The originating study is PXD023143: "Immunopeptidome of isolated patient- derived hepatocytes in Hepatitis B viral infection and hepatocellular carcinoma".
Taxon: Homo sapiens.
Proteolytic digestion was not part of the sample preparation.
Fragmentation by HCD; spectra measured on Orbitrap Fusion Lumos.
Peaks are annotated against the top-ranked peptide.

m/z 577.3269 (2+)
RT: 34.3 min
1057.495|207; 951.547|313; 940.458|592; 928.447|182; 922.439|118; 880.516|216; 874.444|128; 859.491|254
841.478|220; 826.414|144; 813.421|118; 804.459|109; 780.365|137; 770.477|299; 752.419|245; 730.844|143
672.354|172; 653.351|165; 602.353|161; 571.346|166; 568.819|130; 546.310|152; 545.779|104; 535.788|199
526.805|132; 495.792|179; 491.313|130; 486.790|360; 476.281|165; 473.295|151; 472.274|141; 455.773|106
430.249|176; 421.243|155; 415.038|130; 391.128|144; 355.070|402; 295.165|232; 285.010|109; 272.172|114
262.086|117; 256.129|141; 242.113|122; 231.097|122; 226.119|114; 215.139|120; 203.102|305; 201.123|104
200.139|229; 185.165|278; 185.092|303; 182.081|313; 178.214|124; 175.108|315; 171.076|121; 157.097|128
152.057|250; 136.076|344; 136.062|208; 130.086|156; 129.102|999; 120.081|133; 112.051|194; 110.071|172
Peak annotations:
- imm(Y), 136.076
- a2, 175.108
- y1, 182.081
- b2-H2O, 185.092
- b2, 203.102
- b3-H2O, 256.129
- y2, 295.165
- b8-H2O++, 421.243
- b8++, 430.249
- int(TKEL), 472.274
- y8++, 476.281
- b9++, 486.790
- y9++, 526.805
- p-NH3++, 568.819
- b6, 602.353
- y5, 653.351
- y6, 752.419
- b8-H2O, 841.478
- b8, 859.491
- y7, 880.516
- y8, 951.547
Peptide call: TTAKVTKELY
Posterior probability: 0.99
PTMs: none; Theoretical neutral mass: 1152.6390 Da; Intensity explained: 37%; Bonds covered: 8 of 9; Protein: Transcriptional regulator ATRX (ATRX, P46100); Residues: 578-587; Taxon: Homo sapiens; Measured neutral mass: 1152.639 Da; Order taken from the database: K7-E8